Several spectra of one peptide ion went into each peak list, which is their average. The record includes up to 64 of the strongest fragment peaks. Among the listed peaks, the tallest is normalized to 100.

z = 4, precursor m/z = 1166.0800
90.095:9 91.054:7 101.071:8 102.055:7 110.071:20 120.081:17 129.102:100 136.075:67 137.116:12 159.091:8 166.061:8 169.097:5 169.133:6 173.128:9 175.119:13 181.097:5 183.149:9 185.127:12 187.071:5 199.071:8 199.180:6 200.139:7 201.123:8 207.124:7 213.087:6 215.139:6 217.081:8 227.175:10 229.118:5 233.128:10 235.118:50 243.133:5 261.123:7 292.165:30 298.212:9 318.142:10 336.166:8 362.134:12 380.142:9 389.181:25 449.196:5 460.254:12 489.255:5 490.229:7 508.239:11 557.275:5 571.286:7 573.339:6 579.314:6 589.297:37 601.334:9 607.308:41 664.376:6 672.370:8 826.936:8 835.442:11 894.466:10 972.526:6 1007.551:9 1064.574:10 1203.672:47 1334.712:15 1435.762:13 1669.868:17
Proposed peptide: ESYKVPYGAVLAKGDGEQVAGGETVANWDPHTMPVITEVSGFVR [0.90]
PTMs: none
Calculated mass: 4660.2908 Da
Explained intensity: 70%
Cleavages seen: 12 of 43
Source protein: DNA-directed RNA polymerase subunit beta' (rpoC, P0A8T7)
Protein's organism: Escherichia coli
Identified fragments: 175.119 (y1), 664.376 (y6), 894.466 (y8), 1007.551 (y9), 1203.672 (y11), 1334.712 (y12), 1435.762 (y13), 1669.868 (y15), 835.442 (y15²⁺), 217.081 (b2), 380.142 (b3), 508.239 (b4), 607.308 (b5), 199.071 (b2-H2O), 362.134 (b3-H2O), 490.229 (b4-H2O), 589.297 (b5-H2O), 102.055 (a1), 579.314 (a5), 173.128 (int TV-CO), 185.127 (int LA), 187.071 (int GE), 200.139 (int AK), 201.123 (int TV), 207.124 (int PH-CO), 213.087 (int DP), 215.139 (int IT), 229.118 (int EV), 233.128 (int PY-CO), 235.118 (int PH), 261.123 (int PY), 292.165 (int YK), 318.142 (int PYG), 336.166 (int PHT), 389.181 (int PYGA), 601.334 (int PYGAVL), 101.071 (Q immonium), 110.071 (H immonium), 120.081 (F immonium), 136.075 (Y immonium), 159.091 (W immonium)

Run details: The sample was obtained from Escherichia coli. Spectra were acquired by HCD fragmentation.